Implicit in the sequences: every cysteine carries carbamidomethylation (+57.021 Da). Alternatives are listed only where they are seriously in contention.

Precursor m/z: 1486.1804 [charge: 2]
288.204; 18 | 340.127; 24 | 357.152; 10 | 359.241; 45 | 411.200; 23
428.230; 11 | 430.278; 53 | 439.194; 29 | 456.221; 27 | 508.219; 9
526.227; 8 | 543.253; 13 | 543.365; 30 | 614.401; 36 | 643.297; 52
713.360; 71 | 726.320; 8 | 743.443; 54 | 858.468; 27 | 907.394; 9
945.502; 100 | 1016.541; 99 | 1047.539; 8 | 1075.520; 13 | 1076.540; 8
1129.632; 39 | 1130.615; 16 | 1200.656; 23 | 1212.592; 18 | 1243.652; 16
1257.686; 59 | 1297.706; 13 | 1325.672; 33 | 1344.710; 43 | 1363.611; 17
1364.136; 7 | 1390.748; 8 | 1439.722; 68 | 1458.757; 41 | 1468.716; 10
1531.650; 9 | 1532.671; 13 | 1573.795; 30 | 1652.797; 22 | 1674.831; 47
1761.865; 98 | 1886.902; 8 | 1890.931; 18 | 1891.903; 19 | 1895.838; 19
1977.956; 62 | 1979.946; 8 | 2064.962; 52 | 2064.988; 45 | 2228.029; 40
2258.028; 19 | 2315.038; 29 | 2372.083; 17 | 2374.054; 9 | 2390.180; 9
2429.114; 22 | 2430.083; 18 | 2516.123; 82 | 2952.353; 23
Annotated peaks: -
Proposed sequence: unidentified
Neutral mass: 2970.346 Da

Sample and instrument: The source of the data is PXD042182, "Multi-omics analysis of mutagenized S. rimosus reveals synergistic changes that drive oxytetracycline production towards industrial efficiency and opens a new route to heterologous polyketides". Material from Streptomyces rimosus subsp. rimosus was analysed. Sample details: material: cells. Peptides were generated by digestion with trypsin. What were the spectra measured on? Q Exactive HF. Multiply charged fragments may be listed at their singly charged m/z, since the data were charge-deconvoluted.